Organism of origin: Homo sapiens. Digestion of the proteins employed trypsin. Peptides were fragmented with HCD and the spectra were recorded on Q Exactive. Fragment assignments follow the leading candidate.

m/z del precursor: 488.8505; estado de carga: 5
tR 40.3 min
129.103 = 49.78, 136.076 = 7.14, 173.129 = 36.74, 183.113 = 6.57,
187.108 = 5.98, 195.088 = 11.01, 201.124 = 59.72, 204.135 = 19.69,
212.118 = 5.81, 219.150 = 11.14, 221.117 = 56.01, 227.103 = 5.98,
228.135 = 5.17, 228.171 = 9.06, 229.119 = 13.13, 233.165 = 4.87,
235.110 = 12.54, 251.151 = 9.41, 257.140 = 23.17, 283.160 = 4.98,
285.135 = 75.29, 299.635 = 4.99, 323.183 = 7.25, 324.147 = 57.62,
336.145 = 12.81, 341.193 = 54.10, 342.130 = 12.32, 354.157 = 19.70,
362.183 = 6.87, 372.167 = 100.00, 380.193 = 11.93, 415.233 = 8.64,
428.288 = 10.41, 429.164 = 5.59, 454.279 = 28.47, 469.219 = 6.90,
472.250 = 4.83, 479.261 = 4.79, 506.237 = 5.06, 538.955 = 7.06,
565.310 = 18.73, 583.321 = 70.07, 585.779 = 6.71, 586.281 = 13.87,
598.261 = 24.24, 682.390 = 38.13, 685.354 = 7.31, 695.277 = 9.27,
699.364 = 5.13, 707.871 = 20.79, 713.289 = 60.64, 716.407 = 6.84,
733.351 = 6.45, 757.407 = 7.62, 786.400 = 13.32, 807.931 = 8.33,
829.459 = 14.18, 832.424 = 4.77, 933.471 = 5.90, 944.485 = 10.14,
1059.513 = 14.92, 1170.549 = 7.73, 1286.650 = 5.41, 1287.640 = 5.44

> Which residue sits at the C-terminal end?
Lysine, K.

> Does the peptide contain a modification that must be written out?
No, none.

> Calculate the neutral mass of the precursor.
2439.216 Da, the result of (m/z minus 1.00728) times 5.

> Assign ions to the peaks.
{"204.135": "y2", "341.193": "y3", "454.279": "y4", "583.321": "y5", "682.390": "y6", "228.135": "y6^3", "829.459": "y7", "415.233": "y7^2", "944.485": "y8", "1059.513": "y9", "1286.650": "y11", "707.871": "y12^2", "472.250": "y12^3", "757.407": "y13^2", "807.931": "y14^2", "538.955": "y14^3", "285.135": "b2", "372.167": "b3", "469.219": "b4", "598.261": "b5", "299.635": "b5^2", "713.289": "b6", "129.103": "y1-H2O", "187.108": "y2-NH3", "323.183": "y3-H2O", "565.310": "y5-H2O", "283.160": "y5-H2O^2", "1170.549": "y10-NH3", "585.779": "y10-NH3^2", "699.364": "y12-NH3^2", "354.157": "b3-H2O", "695.277": "b6-H2O", "257.140": "a2", "173.129": "internal TV-CO", "183.113": "internal TV-H2O", "195.088": "internal HG", "201.124": "internal TV", "227.103": "internal PE", "228.171": "internal VK", "229.119": "internal DL", "235.110": "internal FS", "251.151": "internal IH", "342.130": "internal PED", "362.183": "internal EIH-H2O", "380.193": "internal EIH", "428.288": "internal TVKV", "429.164": "internal SPED", "479.261": "internal VEIH"}

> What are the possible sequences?
HFSPEDLTVKVQDDFVEIHGK
Conf.: 99%